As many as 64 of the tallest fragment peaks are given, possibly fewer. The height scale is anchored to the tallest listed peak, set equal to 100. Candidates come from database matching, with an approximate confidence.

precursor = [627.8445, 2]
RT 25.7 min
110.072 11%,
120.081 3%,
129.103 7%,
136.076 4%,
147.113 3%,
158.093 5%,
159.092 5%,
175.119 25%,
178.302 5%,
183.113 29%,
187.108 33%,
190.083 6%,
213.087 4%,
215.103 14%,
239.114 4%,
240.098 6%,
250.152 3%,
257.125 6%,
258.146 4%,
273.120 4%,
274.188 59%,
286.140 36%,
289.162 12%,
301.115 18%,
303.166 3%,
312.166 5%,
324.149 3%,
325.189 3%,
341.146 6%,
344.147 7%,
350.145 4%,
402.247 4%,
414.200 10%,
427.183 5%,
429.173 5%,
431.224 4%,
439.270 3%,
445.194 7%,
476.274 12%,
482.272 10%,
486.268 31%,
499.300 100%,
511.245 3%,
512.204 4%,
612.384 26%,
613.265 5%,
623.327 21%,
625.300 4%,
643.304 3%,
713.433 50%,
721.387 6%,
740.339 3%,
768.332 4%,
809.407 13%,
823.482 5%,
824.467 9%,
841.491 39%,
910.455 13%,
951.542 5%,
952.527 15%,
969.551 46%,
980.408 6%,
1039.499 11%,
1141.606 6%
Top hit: LD(cam)QQTLPLGGR (0.80); or (cam)-LDQQTLPLGGR (0.05)
Too few site-determining ions to place the modification firmly.
Precursor neutral mass: 1253.674 Da
Peak identities under the best match: 499.30 -> y_5+; 713.43 -> y_7+; 969.55 -> y_9+; 841.49 -> y_8+; 286.14 -> b_2+; 612.38 -> y_6+; 175.12 -> y_1+; 301.12 -> internal D(cam)Q; 952.53 -> y_9-NH3+; 476.27 -> y_9-H2O++; 289.16 -> y_3+; 414.20 -> b_3+; 482.27 -> y_5-NH3+; 824.47 -> y_8-NH3+; 257.13 -> internal QQ; 1141.61 -> y_10+; 823.48 -> y_8-H2O+; 158.09 -> y_1-NH3+; 429.17 -> internal D(cam)QQ; 951.54 -> y_9-H2O+; 625.30 -> b_5-H2O+; 258.15 -> a_2+; 402.25 -> y_4+; 273.12 -> internal D(cam)Q-CO; 325.19 -> internal PLGG; 250.15 -> y_5++; 643.30 -> b_5+

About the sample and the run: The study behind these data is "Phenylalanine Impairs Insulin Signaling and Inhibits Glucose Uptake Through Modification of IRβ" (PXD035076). The analysed material came from Homo sapiens. Experimental condition: strain: HepG2; material: cells; genotype: ectopic expression of FLAG-tagged insulin receptor; extract: anti-FLAG immunoprecipitation of insulin receptor, on-bead trypsin digest. The sample was digested using trypsin. Precursors were fragmented using HCD; instrument: Orbitrap Fusion Lumos.